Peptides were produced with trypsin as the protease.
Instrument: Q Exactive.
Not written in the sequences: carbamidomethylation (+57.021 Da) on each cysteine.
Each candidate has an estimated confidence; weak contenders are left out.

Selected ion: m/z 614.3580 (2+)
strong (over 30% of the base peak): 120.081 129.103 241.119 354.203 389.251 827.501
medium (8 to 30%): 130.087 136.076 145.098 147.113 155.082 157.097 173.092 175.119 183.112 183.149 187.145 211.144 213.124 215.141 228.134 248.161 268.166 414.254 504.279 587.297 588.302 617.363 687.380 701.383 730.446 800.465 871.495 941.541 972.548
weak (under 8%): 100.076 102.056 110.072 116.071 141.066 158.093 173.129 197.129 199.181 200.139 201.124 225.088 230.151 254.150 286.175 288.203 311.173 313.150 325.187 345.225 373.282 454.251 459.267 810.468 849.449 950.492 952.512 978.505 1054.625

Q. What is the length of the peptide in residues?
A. The peptide has 12 residues.

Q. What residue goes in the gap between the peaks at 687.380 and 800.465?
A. Gap: 113.085 | Match: leucine or isoleucine (L/I) | Residue mass: 113.084

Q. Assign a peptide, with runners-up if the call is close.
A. GVVTALVENGLR
Estimated probability: 99%

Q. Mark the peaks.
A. 102.056 [imm. E], 129.103 [a2], 157.097 [b2], 158.093 [y1-NH3], 175.119 [y1], 288.203 [y2], 345.225 [y3], 459.267 [y4], 687.380 [y6], 800.465 [y7], 871.495 [y8], 972.548 [y9]
Probable second peptide in the scan: ATLNPLIDTIR (2+), giving 173.092 [b2], 286.175 [b3], 389.251 [y3], 504.279 [y4], 617.363 [y5], 730.446 [y6], 827.501 [y7], 941.541 [y8], 1054.625 [y9]